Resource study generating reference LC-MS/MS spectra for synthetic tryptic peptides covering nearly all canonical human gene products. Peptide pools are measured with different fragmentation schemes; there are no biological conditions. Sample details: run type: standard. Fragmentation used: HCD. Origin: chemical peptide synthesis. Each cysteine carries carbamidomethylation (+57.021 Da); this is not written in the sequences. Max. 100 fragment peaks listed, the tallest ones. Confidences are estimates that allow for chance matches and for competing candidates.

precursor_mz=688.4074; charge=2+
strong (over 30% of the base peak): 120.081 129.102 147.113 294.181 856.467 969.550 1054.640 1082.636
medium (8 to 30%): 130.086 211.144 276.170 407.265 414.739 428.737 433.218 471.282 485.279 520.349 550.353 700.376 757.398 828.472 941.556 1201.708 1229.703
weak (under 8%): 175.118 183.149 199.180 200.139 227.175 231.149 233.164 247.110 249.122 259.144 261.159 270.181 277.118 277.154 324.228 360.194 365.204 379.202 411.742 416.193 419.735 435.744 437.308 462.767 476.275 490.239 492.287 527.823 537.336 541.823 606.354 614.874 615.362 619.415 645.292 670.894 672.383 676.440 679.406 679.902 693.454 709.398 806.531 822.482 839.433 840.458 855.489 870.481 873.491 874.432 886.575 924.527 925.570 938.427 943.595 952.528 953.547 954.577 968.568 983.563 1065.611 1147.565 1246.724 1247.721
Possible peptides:
1) FERGPLGVLLFK (confidence 99%)
Chemical formula: C67H106N16O15
Calculated monoisotopic mass: 1374.8024 Da
Precursor mass error: -1.5 ppm
Matched intensity: 88%
Fragment matches: 147.113 y1; 294.181 y2; 407.265 y3; 520.349 y4; 619.415 y5; 676.440 y6; 886.575 y8; 943.595 y9; 550.353 y10^2+; 614.874 y11^2+; 277.118 b2; 433.218 b3; 490.239 b4; 700.376 b6; 757.398 b7; 379.202 b7^2+; 856.467 b8; 428.737 b8^2+; 969.550 b9; 485.279 b9^2+; 1082.636 b10; 541.823 b10^2+; 1229.703 b11; 129.102 y1-H2O; 130.086 y1-NH3; 276.170 y2-H2O; 277.154 y2-NH3; 416.193 b3-NH3; 839.433 b8-NH3; 419.735 b8-H2O^2+; 952.528 b9-NH3; 476.275 b9-H2O^2+; 1065.611 b10-NH3; 606.354 b11-H2O^2+; 249.122 a2; 672.383 a6; 828.472 a8; 941.556 a9; 1054.640 a10; 1201.708 a11; 679.406 prec-H2O^2+; 183.149 internal-PL-CO; 199.180 internal-LL-CO; 211.144 internal-PL; 227.175 internal-LL; 233.164 internal-LF-CO; 261.159 internal-LF; 270.181 internal-LGV; 120.081 immonium F; 679.902 prec-H2O^2+ isotope